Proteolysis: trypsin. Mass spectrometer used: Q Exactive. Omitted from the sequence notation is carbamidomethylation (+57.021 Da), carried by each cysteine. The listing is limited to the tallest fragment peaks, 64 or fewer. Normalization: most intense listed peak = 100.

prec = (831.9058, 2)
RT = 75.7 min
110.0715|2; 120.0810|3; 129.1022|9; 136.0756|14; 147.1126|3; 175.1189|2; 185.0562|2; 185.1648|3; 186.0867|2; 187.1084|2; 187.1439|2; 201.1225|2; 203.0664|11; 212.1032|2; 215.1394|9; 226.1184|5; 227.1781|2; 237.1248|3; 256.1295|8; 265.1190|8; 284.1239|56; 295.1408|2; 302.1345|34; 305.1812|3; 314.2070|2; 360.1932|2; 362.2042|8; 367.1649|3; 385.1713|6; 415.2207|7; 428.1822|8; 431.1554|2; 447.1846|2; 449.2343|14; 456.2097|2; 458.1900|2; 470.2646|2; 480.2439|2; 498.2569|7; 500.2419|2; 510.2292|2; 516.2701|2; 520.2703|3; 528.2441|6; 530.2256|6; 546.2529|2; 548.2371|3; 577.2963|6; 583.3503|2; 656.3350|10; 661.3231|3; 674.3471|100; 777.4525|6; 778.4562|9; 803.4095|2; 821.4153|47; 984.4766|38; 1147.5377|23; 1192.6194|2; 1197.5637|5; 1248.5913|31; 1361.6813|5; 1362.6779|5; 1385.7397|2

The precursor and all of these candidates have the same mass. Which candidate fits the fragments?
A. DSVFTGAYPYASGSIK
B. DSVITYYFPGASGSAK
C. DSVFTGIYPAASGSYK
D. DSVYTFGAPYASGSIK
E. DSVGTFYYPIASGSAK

B = DSVITYYFPGASGSAK. How many b and y ions match? 4 for A, 16 for B, 4 for C, 4 for D and 8 for E.

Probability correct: 99%
What each peak is:
m/z 674.3471: y8
m/z 284.1239: b3-H2O
m/z 821.4153: y9
m/z 984.4766: y10
m/z 302.1345: b3
m/z 1248.5913: y12
m/z 1147.5377: y11
m/z 449.2343: y5
m/z 136.0756: imm. Y
m/z 203.0664: b2
m/z 656.3350: y8-H2O
m/z 215.1394: int. IT
m/z 129.1022: y1-H2O
m/z 362.2042: y4
m/z 265.1190: int. TY
m/z 428.1822: int. TYY
m/z 415.2207: b4
m/z 498.2569: b5-H2O
m/z 577.2963: y7
m/z 1362.6779: y13 M+1
m/z 1361.6813: y13
m/z 226.1184: int. PGA
m/z 120.0810: imm. F
m/z 147.1126: y1
m/z 237.1248: int. TY-CO
m/z 661.3231: b6-H2O
m/z 520.2703: y6
m/z 305.1812: y3
m/z 185.0562: b2-H2O
m/z 201.1225: y2-NH3
m/z 187.1439: int. IT-CO
m/z 516.2701: b5
m/z 803.4095: y9-H2O
m/z 187.1084: int. SV
m/z 314.2070: int. VIT